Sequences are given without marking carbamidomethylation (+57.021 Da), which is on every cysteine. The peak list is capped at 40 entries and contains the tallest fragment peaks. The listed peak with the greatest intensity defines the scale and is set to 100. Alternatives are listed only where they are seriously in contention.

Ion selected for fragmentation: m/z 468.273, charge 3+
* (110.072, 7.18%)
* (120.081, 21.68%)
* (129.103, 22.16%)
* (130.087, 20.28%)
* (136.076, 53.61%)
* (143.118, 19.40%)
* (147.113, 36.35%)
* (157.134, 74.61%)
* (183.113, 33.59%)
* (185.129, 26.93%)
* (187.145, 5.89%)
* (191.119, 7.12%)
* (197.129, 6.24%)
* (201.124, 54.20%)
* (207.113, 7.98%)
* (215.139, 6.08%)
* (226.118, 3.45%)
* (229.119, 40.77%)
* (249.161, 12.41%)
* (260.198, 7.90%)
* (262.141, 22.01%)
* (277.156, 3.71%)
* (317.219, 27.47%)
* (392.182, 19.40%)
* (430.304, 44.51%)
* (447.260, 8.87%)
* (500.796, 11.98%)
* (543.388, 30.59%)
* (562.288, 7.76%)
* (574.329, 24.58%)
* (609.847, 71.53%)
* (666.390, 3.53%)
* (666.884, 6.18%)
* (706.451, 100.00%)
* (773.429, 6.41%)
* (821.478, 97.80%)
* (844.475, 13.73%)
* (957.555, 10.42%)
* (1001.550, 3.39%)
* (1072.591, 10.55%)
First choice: ALAFGDRIALIDK
Confidence: confident, 99%
Bond coverage: 7 of 12; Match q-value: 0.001; Species: Mus musculus; Residues whose order the peaks leave open: G5-I8, A9-I11
Peak labels: 120.081: Imm-F; 129.103: y1-H2O+; 130.087: y1-NH3+; 147.113: y1+; 157.134: a2+; 185.129: b2+; 262.141: y2+; 500.796: y9++; 574.329: y10++; 609.847: y11++; 666.390: y12++; 844.475: b8+
Looks chimeric with: LDYILGLK [z=2] - 229.119: b2+; 260.198: y2+; 317.219: y3+; 392.182: b3+; 430.304: y4+; 543.388: y5+; 706.451: y6+; 821.478: y7+

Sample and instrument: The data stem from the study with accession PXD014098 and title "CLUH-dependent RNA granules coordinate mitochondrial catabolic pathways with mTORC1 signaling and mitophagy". Biological source: Mus musculus. The digestion used trypsin. Instrument and fragmentation method: Q Exactive, HCD.